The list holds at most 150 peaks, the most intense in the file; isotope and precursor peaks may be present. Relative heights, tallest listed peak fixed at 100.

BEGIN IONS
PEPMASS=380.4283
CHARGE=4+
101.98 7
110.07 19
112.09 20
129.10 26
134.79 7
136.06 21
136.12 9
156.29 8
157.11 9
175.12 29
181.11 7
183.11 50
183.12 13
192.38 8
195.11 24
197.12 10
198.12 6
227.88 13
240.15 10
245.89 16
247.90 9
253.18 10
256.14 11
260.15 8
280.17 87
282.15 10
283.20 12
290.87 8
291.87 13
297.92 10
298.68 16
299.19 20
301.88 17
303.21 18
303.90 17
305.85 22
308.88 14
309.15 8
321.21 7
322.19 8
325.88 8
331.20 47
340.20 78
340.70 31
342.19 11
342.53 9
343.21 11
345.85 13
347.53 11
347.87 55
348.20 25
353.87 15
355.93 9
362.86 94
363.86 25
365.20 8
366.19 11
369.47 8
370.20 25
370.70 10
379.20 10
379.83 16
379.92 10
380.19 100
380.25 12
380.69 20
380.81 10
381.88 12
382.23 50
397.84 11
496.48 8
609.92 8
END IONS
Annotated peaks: no assignments
Candidates: no confident match
Measured neutral mass: 1517.684 Da

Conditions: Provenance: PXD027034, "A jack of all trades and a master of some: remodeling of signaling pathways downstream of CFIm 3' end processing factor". Species sampled: Homo sapiens. Sample conditions: material: cultured cells (cell line). Data acquired on Q Exactive HF. MS2 resolution: low (0.5 m/z tolerance).